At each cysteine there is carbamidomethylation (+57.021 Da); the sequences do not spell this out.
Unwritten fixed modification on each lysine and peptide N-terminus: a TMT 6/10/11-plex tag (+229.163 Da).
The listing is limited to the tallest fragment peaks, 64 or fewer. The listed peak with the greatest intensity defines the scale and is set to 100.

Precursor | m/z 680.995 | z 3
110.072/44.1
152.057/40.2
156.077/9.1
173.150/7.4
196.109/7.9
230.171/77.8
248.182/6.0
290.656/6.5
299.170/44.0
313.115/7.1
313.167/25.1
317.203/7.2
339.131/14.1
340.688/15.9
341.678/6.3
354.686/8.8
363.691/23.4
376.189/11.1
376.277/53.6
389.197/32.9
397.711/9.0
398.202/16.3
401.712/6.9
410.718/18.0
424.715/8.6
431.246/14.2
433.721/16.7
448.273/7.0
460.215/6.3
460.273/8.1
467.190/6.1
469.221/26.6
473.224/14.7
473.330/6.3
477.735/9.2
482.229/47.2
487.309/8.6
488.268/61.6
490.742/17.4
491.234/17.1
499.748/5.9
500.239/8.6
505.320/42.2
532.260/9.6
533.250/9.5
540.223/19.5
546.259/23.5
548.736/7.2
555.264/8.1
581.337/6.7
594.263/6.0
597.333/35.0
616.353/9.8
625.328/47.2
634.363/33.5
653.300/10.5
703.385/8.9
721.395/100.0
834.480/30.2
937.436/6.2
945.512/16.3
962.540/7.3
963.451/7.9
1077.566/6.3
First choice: SNGHTS[+79.9663]ADQLSEEK
Confidence in the match: 0.60
Also possible: SNGHT[+79.9663]SADQLSEEK (0.35)
Protein: Ras-related protein Rab-27A (Rab27a, Q9ERI2); Protein positions: 201-214; Measured neutral mass: 2039.963 Da
Peak annotations, assuming the first:
  376.277 y1+
  505.320 y2+
  634.363 y3+
  721.395 y4+
  834.480 y5+
  962.540 y6+
  1077.566 y7+
  317.203 b1+
  431.246 b2+
  488.268 b3+
  625.328 b4+
  313.167 b4++
  363.691 b5++
  540.223 b8++
  487.309 y2-H2O+
  616.353 y3-H2O+
  703.385 y4-H2O+
  945.512 y6-NH3+
  354.686 b5-H2O++
  398.202 b6-H3PO4++
  433.721 b7-H3PO4++
  491.234 b8-H3PO4++
  555.264 b9-H3PO4++
  460.273 a3+
  597.333 a4+
  110.072 Imm-H
  230.171 tag ion

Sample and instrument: Biological source: Mus musculus. Sample conditions: strain: C57BL/6J; material: pancreatic islets.